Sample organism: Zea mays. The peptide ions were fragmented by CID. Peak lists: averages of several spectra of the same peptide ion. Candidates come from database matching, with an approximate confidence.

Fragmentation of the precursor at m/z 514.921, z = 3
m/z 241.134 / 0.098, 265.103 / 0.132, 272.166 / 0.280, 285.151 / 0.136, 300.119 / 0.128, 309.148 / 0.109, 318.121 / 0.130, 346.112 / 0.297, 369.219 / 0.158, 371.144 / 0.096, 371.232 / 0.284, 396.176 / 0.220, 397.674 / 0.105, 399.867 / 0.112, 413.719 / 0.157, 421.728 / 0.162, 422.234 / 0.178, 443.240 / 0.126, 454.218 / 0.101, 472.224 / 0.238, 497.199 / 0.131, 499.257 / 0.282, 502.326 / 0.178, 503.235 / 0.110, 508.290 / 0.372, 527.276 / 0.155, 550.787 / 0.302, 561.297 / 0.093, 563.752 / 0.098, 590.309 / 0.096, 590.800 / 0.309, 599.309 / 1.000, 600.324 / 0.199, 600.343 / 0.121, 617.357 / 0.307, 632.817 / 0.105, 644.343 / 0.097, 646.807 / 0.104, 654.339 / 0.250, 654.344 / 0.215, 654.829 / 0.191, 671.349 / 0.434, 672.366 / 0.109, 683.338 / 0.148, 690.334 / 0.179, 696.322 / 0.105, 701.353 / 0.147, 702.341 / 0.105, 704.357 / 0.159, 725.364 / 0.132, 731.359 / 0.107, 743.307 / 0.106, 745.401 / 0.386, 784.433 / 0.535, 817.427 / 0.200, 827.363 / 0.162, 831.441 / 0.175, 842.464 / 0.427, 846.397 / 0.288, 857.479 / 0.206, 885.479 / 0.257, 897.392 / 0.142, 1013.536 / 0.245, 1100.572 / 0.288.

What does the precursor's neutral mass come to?
Neutral mass = 3 × (m/z − 1.00728) = 1541.741 Da.

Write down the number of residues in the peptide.
Peptide length = 13 residues.

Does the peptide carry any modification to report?
Yes, it carries carbamidomethylation on C1.

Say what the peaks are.
y2+ +PR: 272.166
y3+ +V: 371.232
y4+ +H: 508.290
y5+ +Y: 671.349
y6+ +L: 784.433
y7+ +T: 885.479
y7++: 443.240
y8+ +Q: 1013.536
y9+ +S: 1100.572
y9++: 550.787
y10++ +P: 599.309
b3+ +C[Carbamidomethyl]GQ: 346.112
y10-H2O++: 590.309
y10-NH3++: 590.800
y11-H2O++: 654.344
y11-NH3++: 654.829
y12-NH3++: 683.338
a3+: 318.121
internal PSQTL: 527.276
internal PSQTLY: 690.334

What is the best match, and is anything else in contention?
C[Carbamidomethyl]GQPSQTLYHVPR
P(correct): 0.99
Alternatives: none found

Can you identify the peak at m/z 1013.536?
Assignment for m/z 1013.536: y8+, i.e. the last 8 residues (QTLYHVPR), charge 1+.

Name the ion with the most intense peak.
That's y10++ at m/z 599.309, in other words the last 10 residues (PSQTLYHVPR), charge 2+.